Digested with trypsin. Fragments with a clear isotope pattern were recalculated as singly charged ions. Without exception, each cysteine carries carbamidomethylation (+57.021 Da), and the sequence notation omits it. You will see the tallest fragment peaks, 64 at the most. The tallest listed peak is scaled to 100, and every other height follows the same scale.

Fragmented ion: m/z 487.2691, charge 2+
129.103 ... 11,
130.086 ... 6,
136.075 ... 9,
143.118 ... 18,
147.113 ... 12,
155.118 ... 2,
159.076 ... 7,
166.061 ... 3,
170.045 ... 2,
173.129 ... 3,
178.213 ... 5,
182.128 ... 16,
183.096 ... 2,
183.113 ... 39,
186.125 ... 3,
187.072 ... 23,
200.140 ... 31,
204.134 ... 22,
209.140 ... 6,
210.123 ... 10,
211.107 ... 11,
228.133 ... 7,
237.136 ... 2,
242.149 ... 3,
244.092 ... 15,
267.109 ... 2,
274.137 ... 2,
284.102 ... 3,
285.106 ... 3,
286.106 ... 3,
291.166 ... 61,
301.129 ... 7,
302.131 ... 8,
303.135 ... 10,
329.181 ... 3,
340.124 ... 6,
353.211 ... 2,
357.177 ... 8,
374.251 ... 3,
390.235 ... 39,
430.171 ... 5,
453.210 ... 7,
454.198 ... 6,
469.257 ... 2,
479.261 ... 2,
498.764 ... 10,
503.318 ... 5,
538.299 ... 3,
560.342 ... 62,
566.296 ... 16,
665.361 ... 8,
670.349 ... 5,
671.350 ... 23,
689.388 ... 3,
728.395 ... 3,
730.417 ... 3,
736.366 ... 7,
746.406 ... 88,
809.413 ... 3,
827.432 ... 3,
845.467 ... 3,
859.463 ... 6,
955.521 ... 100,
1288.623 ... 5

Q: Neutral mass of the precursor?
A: It comes to 972.524 Da, via (m/z − 1.00728) × 2.

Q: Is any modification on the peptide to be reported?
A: Nope.

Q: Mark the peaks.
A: 746.406 -> y8, 560.342 -> y6, 291.166 -> y3, 390.235 -> y4, 200.140 -> a2, 187.072 -> internal-GE, 204.134 -> y2, 566.296 -> b6-H2O, 244.092 -> internal-GEG, 147.113 -> y1, 129.103 -> y1-H2O, 211.107 -> b2-NH3, 210.123 -> b2-H2O, 665.361 -> b7-H2O, 357.177 -> internal-GEGI, 228.133 -> b2, 159.076 -> internal-GE-CO, 453.210 -> b5-H2O, 454.198 -> b5-NH3, 130.086 -> y1-NH3, 503.318 -> y5, 827.432 -> b9, 689.388 -> y7, 728.395 -> y8-H2O, 845.467 -> y9, 809.413 -> b9-H2O, 186.125 -> y2-H2O, 274.137 -> y3-NH3

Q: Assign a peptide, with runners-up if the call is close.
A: QVGEGIVSGK - 99%

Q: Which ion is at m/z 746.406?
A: Identity of m/z 746.406: y8 - the last 8 residues (GEGIVSGK), charge 1+.

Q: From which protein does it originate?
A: Aldose 1-epimerase (LOC113500021, A0A7E5W734, Trichoplusia ni), residues 232 to 241.

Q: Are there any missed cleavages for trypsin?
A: No, none.